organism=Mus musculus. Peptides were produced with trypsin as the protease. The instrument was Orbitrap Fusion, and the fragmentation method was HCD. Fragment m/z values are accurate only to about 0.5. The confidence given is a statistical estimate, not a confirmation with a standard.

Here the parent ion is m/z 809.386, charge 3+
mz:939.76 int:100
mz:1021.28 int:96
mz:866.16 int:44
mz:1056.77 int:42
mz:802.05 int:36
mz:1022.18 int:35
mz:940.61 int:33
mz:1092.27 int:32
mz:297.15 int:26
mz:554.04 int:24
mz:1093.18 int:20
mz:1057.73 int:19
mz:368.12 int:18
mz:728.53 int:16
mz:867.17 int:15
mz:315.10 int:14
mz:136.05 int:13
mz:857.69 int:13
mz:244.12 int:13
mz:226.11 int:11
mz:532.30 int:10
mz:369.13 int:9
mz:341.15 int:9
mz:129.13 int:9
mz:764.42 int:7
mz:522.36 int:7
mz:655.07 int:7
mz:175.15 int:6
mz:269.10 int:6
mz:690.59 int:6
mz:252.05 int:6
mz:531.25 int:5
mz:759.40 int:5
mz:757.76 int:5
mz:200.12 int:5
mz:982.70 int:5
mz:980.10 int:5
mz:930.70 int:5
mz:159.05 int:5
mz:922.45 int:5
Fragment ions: 175.15 = y1 +R | 522.36 = y4 +SFL | 764.42 = y6 +LE | 554.04 = y9(2+) +ARD | 655.07 = y11(2+) +SD | 802.05 = y13(2+) +FF | 866.16 = y14(2+) +Q | 939.76 = y15(2+) +F | 1021.28 = y16(2+) +Y | 1056.77 = y17(2+) +A | 1092.27 = y18(2+) +A | 244.12 = b2 +EN | 315.10 = b3 +A | 226.11 = b2-18 | 297.15 = b3-18 | 368.12 = b4-18 | 531.25 = b5-18 | 532.30 = b5-17 | 728.53 = y12(2+) or y18(3+) | 136.05 = imm(Y)
Ranking:
  ENAAYFQFFSDARDLESFLR (firm)
PTMs: none | Chemical formula: C111H156N28O34 | Explained intensity: 71% | Bonds covered: 11 of 19 | Precursor neutral mass: 2425.136 Da | Order not shown by the fragments: E1-N2, S10-D11, A12-D14, L15-E16, S17-L19